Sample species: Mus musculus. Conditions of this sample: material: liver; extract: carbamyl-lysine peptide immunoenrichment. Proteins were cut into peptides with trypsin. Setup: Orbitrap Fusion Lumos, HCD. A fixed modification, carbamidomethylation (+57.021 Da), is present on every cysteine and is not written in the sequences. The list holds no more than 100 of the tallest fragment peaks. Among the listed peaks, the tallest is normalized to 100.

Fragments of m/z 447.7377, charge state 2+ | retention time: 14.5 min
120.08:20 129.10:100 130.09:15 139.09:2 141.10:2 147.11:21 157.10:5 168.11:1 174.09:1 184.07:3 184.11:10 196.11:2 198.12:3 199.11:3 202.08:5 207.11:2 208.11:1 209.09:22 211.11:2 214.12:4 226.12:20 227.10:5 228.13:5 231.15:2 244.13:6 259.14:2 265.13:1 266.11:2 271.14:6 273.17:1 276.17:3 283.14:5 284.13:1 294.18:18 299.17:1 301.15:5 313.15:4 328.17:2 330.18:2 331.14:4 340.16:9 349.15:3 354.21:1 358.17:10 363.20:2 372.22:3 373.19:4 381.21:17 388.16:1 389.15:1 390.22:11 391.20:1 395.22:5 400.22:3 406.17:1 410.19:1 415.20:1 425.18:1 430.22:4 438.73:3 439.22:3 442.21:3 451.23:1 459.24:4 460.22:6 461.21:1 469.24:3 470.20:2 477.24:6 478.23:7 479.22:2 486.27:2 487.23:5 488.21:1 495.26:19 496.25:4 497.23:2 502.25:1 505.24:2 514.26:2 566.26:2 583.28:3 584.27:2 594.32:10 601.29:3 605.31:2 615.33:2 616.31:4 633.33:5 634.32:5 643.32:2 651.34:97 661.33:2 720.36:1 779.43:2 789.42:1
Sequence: DKGVNSFK (confidence 0.99)
Modified residues: none
Precursor error: +0.2 ppm
Order not shown by the fragments: none
Peak annotations:
y1-18: 129.10
y6: 651.34
y1: 147.11
b2-18: 226.12
Imm-F: 120.08
y4: 495.26
y2: 294.18
y3: 381.21
y1-17: 130.09
y7(2+): 390.22
y5: 594.32
int. GVNS: 358.17
y4-17: 478.23
int. GVN: 271.14
y4-18: 477.24
b2: 244.13
y6-18: 633.33
int. NS: 202.08
b3: 301.15
b2-17: 227.10
int. GV: 157.10
y6-17: 634.32
b3-18: 283.14
int. VN: 214.12
b5-18: 496.25
parent-18(2+): 438.73
a4: 372.22
int. NSF: 349.15
b6: 601.29
y2-18: 276.17
parent-17(2+): 439.22
b4: 400.22
int. NS-18: 184.07
b6-18: 583.28
b5: 514.26
b5-17: 497.23
y3-18: 363.20
b6-17: 584.27
a5: 486.27
y7: 779.43
int. NS-28: 174.09
b3-17: 284.13